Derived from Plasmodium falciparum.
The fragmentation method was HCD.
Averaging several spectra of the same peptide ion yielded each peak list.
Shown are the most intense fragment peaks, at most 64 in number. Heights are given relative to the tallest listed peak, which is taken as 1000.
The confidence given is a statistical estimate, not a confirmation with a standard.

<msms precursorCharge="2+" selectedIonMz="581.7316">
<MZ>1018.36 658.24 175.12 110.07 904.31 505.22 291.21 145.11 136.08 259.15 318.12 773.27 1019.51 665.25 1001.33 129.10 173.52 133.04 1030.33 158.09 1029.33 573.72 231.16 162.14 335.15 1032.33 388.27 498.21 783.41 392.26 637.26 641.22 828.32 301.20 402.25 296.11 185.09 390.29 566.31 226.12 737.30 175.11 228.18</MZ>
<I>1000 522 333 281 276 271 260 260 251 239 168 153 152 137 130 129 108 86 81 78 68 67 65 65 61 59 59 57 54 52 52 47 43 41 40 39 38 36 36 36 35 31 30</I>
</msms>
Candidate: (+144.10)-NMDC(+57.02)YC(+57.02)R, probability 99%
Modified residues: an iTRAQ 4-plex tag on the N-terminus, carbamidomethylation on C4 and carbamidomethylation on C6
Molecular formula: C42[13C]3H71N14[15N]O15S3
Monoisotopic mass: 1161.4487 Da
Backbone bonds with an ion: 6 of 6
Order taken from the database: none
Assignments: 658.24 is y4+ | 175.12 is y1+ | 904.31 is y6+ | 505.22 is b3+ | 145.11 is whole tag | 136.08 is Y immonium | 259.15 is b1+ | 318.12 is y2-NH3+ | 773.27 is y5+ | 665.25 is b4+ | 133.04 is C(cam) immonium | 158.09 is y1-NH3+ | 231.16 is a1+ | 335.15 is y2+ | 498.21 is y3+ | 637.26 is a4+ | 641.22 is y4-NH3+ | 828.32 is b5+